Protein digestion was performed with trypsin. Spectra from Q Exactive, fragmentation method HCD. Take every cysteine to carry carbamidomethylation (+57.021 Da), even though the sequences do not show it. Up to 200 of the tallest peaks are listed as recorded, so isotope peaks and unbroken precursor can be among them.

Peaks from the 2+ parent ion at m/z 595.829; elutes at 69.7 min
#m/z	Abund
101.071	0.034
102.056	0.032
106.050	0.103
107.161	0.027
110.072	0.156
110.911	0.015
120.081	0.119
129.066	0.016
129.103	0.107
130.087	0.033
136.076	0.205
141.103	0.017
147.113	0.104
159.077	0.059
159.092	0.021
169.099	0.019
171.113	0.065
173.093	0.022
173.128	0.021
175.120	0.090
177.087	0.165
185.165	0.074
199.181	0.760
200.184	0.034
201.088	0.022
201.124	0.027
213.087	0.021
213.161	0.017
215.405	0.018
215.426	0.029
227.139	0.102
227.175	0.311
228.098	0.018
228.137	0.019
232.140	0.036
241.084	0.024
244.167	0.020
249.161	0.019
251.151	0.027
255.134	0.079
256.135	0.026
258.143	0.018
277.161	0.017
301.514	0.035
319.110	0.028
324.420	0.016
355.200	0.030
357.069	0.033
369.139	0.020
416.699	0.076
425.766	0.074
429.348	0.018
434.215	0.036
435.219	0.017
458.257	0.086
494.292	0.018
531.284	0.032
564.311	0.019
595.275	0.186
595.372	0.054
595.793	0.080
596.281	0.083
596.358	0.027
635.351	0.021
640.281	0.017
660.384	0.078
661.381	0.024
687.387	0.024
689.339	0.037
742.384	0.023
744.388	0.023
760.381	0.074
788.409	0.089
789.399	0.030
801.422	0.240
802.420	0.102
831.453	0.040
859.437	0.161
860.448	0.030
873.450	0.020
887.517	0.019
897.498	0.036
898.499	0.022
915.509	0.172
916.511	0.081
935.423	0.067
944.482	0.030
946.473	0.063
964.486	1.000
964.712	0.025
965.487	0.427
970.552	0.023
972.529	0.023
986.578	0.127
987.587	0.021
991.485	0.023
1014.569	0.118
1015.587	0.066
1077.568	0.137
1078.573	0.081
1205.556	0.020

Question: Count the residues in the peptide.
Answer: 11 residues.

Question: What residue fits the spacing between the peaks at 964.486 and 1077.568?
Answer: The observed gap, 113.082, agrees with the residue mass of leucine or isoleucine (L/I), 113.084.

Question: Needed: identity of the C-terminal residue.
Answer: Serine [S].

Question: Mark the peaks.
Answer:
* 106.050 = y1+ +S
* 177.087 = y2+ +A
* 531.284 = y6+
* 687.387 = y7+ +R
* 801.422 = y8+ +N
* 964.486 = y9+ +Y
* 1077.568 = y10+ +L
* 227.175 = b2+ +LL
* 660.384 = b5+ +YNR
* 915.509 = b8+ +PGT
* 458.257 = b8++
* 1014.569 = b9+ +V
* 159.077 = y2-H2O+
* 258.143 = y3-H2O+
* 946.473 = y9-H2O+
* 897.498 = b8-H2O+
* 199.181 = a2+
* 887.517 = a8+
* 986.578 = a9+
* 171.113 = internal-VA
* 173.128 = internal-TV-CO
* 201.124 = internal-TV
* 355.200 = internal-PGTV
* 434.215 = internal-YNR
* 136.076 = Imm-Y
* 200.184 = a2+ isotope
* 435.219 = internal-YNR isotope
* 802.420 = y8+ isotope
* 898.499 = b8-H2O+ isotope
* 916.511 = b8+ isotope
* 965.487 = y9+ isotope
* 987.587 = a9+ isotope
* 1078.573 = y10+ isotope

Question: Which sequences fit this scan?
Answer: LLYNRPGTVAS (99%)